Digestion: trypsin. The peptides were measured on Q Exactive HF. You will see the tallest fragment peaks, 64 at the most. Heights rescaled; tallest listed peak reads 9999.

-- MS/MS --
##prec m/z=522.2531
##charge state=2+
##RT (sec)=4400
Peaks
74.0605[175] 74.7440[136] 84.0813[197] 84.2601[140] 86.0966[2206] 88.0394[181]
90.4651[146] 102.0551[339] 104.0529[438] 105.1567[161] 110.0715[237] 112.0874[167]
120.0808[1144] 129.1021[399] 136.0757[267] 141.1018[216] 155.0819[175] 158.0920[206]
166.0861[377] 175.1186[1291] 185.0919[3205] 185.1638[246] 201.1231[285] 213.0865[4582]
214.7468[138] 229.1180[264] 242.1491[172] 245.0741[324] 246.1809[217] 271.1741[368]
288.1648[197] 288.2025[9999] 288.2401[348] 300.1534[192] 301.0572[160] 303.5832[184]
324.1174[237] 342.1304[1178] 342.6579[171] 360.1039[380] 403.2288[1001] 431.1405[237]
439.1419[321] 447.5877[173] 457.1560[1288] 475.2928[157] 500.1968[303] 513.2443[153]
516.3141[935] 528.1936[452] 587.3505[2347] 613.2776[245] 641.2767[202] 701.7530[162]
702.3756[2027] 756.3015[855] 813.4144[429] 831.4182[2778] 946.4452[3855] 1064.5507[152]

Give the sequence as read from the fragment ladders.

For precursor m/z 522.2531 and charge 2+: neutral mass 1042.492 Da.

y series, C-terminal residue first, counted from water plus a proton (19.018):
y1 175.1186: +156.1008 = R
y2 288.2025: +113.0839 = L/I
y3 403.2288: +115.0263 = D
y4 516.3141: +113.0853 = L/I
y5 587.3505: +71.0364 = A
y6 702.3756: +115.0251 = D
y7 831.4182: +129.0426 = E
y8 946.4452: +115.0270 = D
From: last y ion; to: whole peptide (MH+); difference: 97.05 = P

b ions: N-terminus first, starting mass one proton (1.007):
b2 213.0865: +212.0792 = a gap (could be D + P, in either order)
b3 342.1304: +129.0439 = E
b4 457.1560: +115.0256 = D
b5 528.1936: +71.0376 = A
b6 641.2767: +113.0831 = L/I
b7 756.3015: +115.0248 = D
MH+ minus water minus the last b ion: 269.19 = a gap (could be L/I + R, in either order)

The peptide that matches is PDEDALDLR, with a calculated mass of 1042.493 Da. These steps cannot tell L from I.

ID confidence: 0.99
Peak identities: L/I immonium (86.0966); D immonium (88.0394); E immonium (102.0551); R-NH3 immonium (112.0874); y1-NH3+ (158.0920); y1+ (175.1186); a2+ (185.0919); int LD-CO (201.1231); b2+ (213.0865); int LD (229.1180); int DE (245.0741); y2-NH3+ (271.1741); y2+ (288.2025); int DAL (300.1534); b3-H2O+ (324.1174); b3+ (342.1304); int DED (360.1039); y3+ (403.2288); int DEDA (431.1405); b4-H2O+ (439.1419); b4+ (457.1560); a5+ (500.1968); prec-H2O++ (513.2443); y4+ (516.3141); b5+ (528.1936); y5+ (587.3505); a6+ (613.2776); b6+ (641.2767); y6+ (702.3756); b7+ (756.3015); y7-H2O+ (813.4144); y7+ (831.4182); y8+ (946.4452)